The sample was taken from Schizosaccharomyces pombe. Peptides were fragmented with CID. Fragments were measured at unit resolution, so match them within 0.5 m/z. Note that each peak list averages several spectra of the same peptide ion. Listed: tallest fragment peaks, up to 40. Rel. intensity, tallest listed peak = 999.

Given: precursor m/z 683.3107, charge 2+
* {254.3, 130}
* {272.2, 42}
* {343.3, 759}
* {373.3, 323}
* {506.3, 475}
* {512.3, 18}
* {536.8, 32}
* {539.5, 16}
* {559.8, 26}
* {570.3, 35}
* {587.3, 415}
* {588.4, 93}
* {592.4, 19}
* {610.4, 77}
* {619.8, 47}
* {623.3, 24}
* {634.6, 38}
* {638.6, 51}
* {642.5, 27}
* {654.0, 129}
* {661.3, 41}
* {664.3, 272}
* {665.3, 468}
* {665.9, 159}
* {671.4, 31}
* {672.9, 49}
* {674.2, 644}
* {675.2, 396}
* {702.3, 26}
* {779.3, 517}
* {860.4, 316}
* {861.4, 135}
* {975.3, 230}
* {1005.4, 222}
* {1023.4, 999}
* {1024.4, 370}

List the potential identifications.
RPHDSADEDAPR (prob. 0.99)

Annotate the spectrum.
254.3 → b2
272.2 → y2
343.3 → y3
373.3 → b3-H2O
506.3 → b4
570.3 → y5-NH3
587.3 → y5
588.4 → y5 M+1
664.3 → b6
674.2 → precursor-H2O++
702.3 → y6
779.3 → b7
860.4 → y8
861.4 → y8 M+1
975.3 → y9
1005.4 → b9-H2O
1023.4 → b9
1024.4 → b9 M+1